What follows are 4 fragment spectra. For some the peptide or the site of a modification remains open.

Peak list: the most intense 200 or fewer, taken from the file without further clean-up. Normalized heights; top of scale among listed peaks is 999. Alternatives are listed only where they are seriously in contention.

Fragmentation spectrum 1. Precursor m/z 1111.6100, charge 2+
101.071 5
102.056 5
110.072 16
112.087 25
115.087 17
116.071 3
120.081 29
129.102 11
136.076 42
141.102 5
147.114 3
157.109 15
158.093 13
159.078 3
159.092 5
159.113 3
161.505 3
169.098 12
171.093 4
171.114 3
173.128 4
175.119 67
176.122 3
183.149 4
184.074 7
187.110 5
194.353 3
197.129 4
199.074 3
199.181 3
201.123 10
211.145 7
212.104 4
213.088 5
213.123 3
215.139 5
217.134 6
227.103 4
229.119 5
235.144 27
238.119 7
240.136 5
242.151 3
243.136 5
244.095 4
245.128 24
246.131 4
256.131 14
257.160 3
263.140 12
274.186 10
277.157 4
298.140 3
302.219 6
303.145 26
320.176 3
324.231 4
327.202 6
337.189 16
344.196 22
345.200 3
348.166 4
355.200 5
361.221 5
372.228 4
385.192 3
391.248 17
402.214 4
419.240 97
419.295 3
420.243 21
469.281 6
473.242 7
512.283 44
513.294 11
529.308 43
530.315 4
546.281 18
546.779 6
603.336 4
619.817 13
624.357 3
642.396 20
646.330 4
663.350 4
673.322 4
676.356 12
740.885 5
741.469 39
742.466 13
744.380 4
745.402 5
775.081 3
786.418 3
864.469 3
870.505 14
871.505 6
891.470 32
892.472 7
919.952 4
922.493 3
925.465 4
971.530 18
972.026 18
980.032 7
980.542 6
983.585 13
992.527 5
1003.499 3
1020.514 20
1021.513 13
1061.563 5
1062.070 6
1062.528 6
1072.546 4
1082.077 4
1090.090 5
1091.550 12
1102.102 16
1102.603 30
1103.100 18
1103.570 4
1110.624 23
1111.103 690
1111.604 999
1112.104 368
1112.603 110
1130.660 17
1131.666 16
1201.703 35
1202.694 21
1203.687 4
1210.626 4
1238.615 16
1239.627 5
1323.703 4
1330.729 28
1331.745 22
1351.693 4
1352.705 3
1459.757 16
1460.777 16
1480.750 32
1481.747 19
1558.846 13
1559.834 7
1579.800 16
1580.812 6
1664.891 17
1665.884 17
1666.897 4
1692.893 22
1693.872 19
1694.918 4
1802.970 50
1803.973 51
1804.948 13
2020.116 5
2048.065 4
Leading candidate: unidentified

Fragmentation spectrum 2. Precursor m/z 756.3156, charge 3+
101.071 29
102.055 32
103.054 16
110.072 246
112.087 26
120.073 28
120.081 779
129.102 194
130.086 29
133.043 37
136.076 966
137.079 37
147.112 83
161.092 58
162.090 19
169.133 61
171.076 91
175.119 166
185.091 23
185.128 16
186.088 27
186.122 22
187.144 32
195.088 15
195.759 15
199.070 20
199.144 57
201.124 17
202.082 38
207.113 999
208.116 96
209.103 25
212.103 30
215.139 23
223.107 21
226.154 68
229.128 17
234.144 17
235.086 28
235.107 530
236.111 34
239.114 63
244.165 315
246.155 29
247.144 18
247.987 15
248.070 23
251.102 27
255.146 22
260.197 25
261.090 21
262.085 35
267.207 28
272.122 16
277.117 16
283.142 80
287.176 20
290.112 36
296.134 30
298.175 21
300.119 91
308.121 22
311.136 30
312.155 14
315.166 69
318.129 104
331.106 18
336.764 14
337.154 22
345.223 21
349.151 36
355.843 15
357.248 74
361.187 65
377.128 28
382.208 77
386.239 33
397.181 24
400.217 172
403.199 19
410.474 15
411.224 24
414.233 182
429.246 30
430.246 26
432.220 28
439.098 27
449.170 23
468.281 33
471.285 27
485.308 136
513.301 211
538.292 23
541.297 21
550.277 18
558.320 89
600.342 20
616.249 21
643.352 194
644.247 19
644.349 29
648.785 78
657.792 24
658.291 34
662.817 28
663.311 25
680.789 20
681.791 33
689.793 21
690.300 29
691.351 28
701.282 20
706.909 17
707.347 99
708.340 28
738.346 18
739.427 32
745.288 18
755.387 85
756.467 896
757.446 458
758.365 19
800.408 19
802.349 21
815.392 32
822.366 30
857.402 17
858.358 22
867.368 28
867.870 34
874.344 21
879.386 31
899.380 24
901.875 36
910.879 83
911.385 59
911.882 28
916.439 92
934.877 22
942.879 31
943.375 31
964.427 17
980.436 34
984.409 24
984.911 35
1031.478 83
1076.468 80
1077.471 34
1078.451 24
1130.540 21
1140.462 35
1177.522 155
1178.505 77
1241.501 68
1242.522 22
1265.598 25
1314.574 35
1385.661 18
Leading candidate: unidentified

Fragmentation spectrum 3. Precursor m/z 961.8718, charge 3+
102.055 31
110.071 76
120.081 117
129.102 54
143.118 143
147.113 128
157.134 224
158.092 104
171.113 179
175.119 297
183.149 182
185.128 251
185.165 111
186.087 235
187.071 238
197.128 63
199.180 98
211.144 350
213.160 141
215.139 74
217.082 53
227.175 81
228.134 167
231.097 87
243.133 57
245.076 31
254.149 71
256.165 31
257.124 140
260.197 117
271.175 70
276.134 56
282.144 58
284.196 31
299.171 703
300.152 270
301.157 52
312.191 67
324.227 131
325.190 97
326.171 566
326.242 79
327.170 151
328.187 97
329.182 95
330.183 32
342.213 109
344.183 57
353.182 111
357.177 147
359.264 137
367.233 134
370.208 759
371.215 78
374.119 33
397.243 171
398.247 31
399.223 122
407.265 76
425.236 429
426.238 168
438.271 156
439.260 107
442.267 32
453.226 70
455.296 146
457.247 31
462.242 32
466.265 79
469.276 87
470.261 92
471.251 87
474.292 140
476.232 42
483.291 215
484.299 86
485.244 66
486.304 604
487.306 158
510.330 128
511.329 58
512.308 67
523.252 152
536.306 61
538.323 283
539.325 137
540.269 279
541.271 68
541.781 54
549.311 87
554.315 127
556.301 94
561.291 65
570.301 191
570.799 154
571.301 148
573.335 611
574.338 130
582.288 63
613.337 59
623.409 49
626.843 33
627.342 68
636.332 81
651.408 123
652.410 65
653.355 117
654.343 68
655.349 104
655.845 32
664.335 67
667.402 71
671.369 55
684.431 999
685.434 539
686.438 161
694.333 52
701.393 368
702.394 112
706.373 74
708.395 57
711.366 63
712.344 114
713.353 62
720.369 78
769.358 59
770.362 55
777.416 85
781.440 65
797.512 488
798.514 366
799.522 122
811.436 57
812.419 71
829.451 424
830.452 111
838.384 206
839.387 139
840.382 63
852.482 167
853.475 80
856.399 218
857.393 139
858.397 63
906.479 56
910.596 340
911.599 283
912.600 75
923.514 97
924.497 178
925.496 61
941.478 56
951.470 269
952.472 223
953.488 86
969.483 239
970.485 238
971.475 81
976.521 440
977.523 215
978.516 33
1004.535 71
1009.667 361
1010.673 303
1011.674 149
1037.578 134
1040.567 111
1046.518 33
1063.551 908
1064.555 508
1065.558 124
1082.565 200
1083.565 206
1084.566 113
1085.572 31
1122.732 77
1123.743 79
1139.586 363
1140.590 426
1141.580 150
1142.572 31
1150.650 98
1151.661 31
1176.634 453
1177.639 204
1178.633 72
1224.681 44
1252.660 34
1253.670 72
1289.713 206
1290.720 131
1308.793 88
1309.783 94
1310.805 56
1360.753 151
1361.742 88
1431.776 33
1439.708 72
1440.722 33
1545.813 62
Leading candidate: no peptide assigned

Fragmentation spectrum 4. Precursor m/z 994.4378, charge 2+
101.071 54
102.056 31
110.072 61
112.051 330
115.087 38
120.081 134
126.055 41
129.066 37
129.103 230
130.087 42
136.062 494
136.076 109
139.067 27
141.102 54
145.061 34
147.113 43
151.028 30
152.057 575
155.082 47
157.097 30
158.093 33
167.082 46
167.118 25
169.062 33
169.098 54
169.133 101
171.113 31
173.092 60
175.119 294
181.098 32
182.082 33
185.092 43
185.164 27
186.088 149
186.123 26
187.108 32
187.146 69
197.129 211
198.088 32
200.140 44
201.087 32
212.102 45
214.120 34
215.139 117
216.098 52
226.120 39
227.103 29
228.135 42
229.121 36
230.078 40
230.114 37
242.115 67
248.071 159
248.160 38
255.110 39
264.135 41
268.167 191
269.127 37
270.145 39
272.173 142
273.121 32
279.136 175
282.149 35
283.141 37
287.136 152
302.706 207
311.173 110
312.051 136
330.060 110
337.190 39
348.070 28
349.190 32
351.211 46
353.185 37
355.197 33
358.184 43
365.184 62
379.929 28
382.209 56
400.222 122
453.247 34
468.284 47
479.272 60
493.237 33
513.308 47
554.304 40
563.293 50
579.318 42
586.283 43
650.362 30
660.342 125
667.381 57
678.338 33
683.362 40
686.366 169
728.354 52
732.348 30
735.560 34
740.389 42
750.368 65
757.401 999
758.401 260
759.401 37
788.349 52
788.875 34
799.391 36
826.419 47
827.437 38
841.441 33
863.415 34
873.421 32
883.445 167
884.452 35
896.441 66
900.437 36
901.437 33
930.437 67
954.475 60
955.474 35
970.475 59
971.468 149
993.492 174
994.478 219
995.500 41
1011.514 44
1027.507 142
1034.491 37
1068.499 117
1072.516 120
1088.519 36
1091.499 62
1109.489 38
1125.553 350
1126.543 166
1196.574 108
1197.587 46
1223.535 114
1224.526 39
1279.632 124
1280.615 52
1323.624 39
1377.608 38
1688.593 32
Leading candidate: SC[+57.0215]LTSSS[+79.9663]ITATAAAGPC[+57.0215]PR
Assignment confidence: long shot, 25%
Runners-up: SC[+57.0215]LT[+79.9663]SSSITATAAAGPC[+57.0215]PR (long shot, 25%); SC[+57.0215]LTS[+79.9663]SSITATAAAGPC[+57.0215]PR (long shot, 25%); SC[+57.0215]LTSS[+79.9663]SITATAAAGPC[+57.0215]PR (long shot, 15%)
The doubt is over which residue is modified.
Labelled peaks (best match): 175.12 = y(1), 248.07 = b(2), 971.47 = y(10), 272.17 = y(2), 1072.52 = y(11), 1091.50 = b(11)-H3PO4, 728.35 = y(7), 586.28 = y(5), 900.44 = y(9), 799.39 = y(8), 158.09 = y(1)-NH3, 901.44 = y(9) isotope

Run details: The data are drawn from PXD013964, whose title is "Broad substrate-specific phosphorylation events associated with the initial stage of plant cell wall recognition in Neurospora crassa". Sample origin: Neurospora crassa. Enzyme used for proteolysis: trypsin. MS instrument: Q Exactive.